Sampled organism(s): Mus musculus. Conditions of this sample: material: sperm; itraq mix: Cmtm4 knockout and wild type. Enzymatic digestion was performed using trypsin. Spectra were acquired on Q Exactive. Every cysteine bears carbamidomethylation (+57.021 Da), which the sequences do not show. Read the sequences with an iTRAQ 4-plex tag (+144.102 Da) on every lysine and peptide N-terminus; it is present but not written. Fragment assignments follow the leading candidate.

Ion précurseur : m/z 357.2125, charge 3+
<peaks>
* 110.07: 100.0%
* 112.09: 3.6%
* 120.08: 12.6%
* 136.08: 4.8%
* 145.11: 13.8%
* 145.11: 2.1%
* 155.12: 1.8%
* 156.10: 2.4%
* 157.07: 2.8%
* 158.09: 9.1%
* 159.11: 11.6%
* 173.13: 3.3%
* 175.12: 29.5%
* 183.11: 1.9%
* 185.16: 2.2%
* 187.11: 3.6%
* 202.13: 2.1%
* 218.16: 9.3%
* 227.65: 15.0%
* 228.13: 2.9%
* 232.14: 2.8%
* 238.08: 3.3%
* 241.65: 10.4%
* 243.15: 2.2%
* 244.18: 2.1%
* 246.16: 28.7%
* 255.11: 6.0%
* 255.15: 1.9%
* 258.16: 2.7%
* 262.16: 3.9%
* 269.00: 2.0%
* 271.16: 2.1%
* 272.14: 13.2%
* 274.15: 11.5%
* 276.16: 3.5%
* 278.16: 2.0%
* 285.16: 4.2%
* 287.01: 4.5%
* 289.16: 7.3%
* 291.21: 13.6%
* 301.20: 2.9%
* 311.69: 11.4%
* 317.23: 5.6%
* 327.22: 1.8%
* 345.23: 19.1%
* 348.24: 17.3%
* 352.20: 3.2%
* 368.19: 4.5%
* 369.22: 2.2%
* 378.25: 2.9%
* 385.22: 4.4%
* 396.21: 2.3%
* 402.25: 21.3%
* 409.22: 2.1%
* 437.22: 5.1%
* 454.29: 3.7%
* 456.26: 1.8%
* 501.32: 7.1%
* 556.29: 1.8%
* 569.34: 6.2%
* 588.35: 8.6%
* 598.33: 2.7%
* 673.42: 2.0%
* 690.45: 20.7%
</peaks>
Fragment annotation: y1 = 175.12 | y2 = 289.16 | y3 = 402.25 | y4 = 501.32 | y5 = 588.35 | b1 = 246.16 | b2 = 345.23 | b3++ = 241.65 | b4++ = 285.16 | y1-NH3 = 158.09 | y2-NH3 = 272.14 | y3-NH3 = 385.22 | b2-H2O = 327.22 | b4-H2O++ = 276.16 | a1 = 218.16 | a2 = 317.23 | a3 = 454.29 | SV-CO internal = 159.11 | SV internal = 187.11 | IN internal = 228.13 | immonium H = 110.07 | immonium R-NH3 = 112.09 | tag ion = 145.11
Hits:
1) TVHSVINR (prob. 0.70)
2) TVHSVLNR (prob. 0.30)
These differ only by I and L, which have the same mass.